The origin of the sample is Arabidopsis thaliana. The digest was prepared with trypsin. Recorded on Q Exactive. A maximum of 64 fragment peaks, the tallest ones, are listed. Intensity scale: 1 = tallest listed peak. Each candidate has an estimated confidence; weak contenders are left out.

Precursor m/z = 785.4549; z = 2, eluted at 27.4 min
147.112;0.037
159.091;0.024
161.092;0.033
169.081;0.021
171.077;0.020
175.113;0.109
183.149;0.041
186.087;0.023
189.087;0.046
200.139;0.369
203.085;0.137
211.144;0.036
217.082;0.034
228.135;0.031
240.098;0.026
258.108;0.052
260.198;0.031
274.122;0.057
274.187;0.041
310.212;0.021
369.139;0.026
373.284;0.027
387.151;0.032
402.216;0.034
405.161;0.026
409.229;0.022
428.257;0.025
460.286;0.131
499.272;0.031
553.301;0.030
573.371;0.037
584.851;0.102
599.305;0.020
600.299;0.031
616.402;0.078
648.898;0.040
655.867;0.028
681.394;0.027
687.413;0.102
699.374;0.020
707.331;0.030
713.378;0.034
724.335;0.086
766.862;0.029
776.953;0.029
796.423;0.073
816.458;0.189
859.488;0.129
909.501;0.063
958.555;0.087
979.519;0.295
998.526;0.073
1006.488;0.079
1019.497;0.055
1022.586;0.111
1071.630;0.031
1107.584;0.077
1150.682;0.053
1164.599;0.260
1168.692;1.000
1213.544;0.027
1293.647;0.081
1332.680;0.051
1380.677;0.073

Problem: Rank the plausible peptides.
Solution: AMAKPIVGADKDLLK, probability 0.99

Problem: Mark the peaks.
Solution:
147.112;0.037 y1
159.091;0.024 ?
161.092;0.033 ?
169.081;0.021 ?
171.077;0.020 ?
175.113;0.109 ?
183.149;0.041 ?
186.087;0.023 ?
189.087;0.046 ?
200.139;0.369 ?
203.085;0.137 b2
211.144;0.036 ?
217.082;0.034 ?
228.135;0.031 internal VGA
240.098;0.026 ?
258.108;0.052 ?
260.198;0.031 y2
274.122;0.057 b3
274.187;0.041 ?
310.212;0.021 internal PIV
369.139;0.026 ?
373.284;0.027 y3
387.151;0.032 ?
402.216;0.034 b4
405.161;0.026 ?
409.229;0.022 ?
428.257;0.025 ?
460.286;0.131 ?
499.272;0.031 b5
553.301;0.030 internal PIVGAD
573.371;0.037 ?
584.851;0.102 y11++
599.305;0.020 ?
600.299;0.031 ?
616.402;0.078 y5
648.898;0.040 y12++
655.867;0.028 ?
681.394;0.027 ?
687.413;0.102 ?
699.374;0.020 ?
707.331;0.030 ?
713.378;0.034 ?
724.335;0.086 ?
766.862;0.029 ?
776.953;0.029 ?
796.423;0.073 ?
816.458;0.189 ?
859.488;0.129 y8
909.501;0.063 ?
958.555;0.087 y9
979.519;0.295 ?
998.526;0.073 ?
1006.488;0.079 ?
1019.497;0.055 ?
1022.586;0.111 ?
1071.630;0.031 y10
1107.584;0.077 ?
1150.682;0.053 y11-H2O
1164.599;0.260 ?
1168.692;1.000 y11
1213.544;0.027 ?
1293.647;0.081 ?
1332.680;0.051 ?
1380.677;0.073 ?